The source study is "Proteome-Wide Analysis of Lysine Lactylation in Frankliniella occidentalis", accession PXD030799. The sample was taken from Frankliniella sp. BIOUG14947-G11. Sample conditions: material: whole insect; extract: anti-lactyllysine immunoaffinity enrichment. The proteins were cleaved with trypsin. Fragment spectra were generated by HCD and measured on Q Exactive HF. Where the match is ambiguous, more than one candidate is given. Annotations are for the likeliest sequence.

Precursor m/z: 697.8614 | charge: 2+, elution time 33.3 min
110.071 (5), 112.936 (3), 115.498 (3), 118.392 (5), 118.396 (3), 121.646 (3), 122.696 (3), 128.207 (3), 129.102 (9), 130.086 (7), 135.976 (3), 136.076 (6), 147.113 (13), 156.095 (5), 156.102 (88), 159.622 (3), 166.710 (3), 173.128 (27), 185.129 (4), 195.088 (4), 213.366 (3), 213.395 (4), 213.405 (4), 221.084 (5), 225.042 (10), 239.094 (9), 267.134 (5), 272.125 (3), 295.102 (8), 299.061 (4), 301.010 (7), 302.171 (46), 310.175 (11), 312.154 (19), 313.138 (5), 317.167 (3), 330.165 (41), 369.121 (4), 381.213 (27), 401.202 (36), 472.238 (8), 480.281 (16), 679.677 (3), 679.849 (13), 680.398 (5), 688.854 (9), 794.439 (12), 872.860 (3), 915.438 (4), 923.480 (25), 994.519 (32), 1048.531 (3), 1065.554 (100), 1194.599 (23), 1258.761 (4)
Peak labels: 147.113 y1, 310.175 y2, 381.213 y3, 480.281 y4, 680.398 y6, 794.439 y7, 923.480 y8, 994.519 y9, 1065.554 y10, 1194.599 y11, 330.165 b2, 401.202 b3, 472.238 b4, 915.438 b8, 129.102 y1-H2O, 130.086 y1-NH3, 1048.531 y10-NH3, 312.154 b2-H2O, 313.138 b2-NH3, 173.128 a1, 302.171 a2, 688.854 p-H2O(2+), 272.125 int(EAA), 136.076 imm. Y
Candidate peptides:
#1 K(lac)EAAENSLVAYK [fairly high, 90%]
Chemical formula: C61H99N15O22; Share of listed intensity explained: 68%; Backbone bonds with an ion: 10 of 11; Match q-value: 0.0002; Order not shown by the fragments: S7-L8